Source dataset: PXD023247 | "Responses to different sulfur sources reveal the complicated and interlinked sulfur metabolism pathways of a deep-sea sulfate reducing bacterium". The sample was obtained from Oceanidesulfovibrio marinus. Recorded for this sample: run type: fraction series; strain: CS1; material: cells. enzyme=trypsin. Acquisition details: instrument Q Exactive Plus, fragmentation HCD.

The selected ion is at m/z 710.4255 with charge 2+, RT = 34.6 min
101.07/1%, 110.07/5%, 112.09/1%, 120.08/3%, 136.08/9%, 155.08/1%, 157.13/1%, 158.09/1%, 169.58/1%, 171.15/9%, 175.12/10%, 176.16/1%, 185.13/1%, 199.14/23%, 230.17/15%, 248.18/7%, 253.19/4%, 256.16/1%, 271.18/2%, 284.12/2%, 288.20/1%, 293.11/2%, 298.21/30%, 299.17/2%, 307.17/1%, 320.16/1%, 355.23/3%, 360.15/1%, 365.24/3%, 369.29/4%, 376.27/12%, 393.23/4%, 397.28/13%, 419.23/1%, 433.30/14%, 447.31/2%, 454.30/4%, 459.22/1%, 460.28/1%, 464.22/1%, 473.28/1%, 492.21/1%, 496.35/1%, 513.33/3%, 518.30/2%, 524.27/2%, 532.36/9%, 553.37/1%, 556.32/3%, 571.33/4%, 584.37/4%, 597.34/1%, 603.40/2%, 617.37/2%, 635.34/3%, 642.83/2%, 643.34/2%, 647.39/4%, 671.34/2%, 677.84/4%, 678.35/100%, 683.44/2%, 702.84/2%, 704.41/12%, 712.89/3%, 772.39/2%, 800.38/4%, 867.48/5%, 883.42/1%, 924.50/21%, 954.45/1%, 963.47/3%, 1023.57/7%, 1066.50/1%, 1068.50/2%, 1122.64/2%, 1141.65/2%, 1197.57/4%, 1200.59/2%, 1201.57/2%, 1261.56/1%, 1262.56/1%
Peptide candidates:
- VVVVVGYGDVGK[TMT6plex] (0.99)
Mods: a TMT 6/10/11-plex tag on K12 | Calculated mass: 1418.8336 Da | Backbone bonds with an ion: 10 of 11 | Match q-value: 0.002 | Protein: Adenosylhomocysteinase (ahcY, A0A6P1ZNC1) | Protein positions: 261-272 | Precursor neutral mass: 1418.836 Da | Residues the ladder does not order: none
Fragment annotation:
298.21	b3
199.14	b2
924.50	y7
230.17	tag ion
433.30	y2
397.28	b4
376.27	y1
704.41	y5
532.36	y3
136.08	Y immonium
171.15	a2
1023.57	y8
867.48	y6
369.29	a4
647.39	y4
355.23	internal VVVG
1122.64	y9
256.16	internal VVG
553.37	b6
419.23	internal VVGY
496.35	b5
320.16	internal VGY